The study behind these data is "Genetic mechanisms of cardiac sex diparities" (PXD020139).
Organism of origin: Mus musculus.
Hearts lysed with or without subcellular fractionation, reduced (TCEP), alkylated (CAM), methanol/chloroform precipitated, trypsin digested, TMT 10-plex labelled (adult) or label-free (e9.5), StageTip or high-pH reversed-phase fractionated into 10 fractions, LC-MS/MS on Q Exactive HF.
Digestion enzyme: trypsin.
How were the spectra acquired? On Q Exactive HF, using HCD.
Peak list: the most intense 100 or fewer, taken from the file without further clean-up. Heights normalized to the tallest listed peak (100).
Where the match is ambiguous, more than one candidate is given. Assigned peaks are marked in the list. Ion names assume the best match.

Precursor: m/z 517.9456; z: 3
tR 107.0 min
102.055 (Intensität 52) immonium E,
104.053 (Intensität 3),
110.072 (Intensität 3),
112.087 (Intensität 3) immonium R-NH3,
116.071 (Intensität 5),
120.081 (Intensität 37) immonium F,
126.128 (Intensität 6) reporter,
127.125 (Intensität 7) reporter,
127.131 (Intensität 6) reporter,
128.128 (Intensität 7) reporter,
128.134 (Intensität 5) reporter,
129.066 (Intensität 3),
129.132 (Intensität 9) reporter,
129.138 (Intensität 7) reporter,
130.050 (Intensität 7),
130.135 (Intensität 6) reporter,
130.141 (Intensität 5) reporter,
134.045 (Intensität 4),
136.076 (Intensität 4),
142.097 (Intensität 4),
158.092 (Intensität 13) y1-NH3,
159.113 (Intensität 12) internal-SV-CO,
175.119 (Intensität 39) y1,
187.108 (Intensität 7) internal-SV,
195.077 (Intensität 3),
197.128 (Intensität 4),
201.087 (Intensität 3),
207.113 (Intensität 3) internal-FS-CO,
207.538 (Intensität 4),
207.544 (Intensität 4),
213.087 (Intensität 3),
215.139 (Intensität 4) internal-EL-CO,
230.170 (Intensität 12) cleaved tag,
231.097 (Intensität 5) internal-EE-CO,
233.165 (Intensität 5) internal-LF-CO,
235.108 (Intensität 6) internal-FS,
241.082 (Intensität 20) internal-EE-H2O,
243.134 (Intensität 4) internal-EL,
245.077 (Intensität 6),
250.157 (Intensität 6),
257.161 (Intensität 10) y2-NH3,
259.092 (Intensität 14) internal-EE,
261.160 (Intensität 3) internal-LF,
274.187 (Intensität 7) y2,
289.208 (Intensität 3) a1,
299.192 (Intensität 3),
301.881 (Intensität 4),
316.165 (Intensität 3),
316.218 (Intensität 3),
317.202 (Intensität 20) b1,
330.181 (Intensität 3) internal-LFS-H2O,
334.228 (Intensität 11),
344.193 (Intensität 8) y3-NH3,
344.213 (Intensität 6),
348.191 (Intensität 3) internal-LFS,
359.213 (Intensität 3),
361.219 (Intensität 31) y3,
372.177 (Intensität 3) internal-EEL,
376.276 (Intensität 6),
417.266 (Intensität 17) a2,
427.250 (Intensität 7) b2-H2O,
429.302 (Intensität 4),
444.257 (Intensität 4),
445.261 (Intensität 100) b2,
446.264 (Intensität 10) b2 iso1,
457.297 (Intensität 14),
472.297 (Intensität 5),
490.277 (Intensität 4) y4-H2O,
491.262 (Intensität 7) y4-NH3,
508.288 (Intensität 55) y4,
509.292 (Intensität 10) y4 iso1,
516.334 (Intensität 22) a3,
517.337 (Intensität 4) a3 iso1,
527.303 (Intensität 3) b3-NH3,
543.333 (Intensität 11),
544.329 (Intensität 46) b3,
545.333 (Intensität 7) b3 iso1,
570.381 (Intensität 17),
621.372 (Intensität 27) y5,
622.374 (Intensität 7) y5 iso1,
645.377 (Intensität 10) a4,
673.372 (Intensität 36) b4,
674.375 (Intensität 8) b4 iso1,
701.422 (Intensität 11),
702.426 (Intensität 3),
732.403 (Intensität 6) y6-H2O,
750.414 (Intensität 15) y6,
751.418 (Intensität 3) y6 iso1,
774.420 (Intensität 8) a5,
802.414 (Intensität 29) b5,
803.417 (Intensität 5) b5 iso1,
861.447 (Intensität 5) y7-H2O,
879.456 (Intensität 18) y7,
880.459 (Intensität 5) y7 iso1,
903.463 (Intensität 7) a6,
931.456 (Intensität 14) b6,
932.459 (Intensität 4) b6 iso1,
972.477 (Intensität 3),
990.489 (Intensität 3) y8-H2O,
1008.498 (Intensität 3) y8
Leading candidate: [TMT6plex]-SQVEEELFSVR 0.99
Monoisotopic mass: 1550.8143 Da
Precursor error: +0.4 ppm
Intensity explained: 84%
Bond coverage: 10 of 10
Species: Mus musculus
Neutral mass: 1550.815 Da
Order not shown by the fragments: none